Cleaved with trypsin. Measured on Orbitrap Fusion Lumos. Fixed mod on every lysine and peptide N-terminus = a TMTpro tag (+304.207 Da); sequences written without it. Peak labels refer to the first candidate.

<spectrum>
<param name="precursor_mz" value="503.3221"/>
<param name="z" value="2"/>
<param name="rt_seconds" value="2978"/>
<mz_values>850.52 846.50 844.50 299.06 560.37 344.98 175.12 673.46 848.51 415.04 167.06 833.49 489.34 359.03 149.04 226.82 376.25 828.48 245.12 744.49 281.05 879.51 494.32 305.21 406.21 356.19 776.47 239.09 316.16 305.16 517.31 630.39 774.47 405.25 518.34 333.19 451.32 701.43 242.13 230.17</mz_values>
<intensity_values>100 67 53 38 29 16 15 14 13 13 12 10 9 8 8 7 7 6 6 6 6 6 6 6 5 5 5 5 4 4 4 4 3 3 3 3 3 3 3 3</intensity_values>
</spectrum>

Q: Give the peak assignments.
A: [(175.12, "y1 +R"), (333.19, "y3 +AS"), (517.31, "y5 +AI"), (630.39, "y6 +L"), (376.25, "b1 +A"), (489.34, "b2 +L"), (560.37, "b3 +A"), (673.46, "b4 +I"), (744.49, "b5 +A"), (245.12, "y2-NH3"), (316.16, "y3-NH3"), (494.32, "precursor-H2O 2+"), (305.21, "intact tag")]

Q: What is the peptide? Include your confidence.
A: ALAIASR
P(correct): 0.99

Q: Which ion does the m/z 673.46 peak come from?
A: The signal at m/z 673.46 is annotated b4: the first 4 residues (ALAI), charge 1+.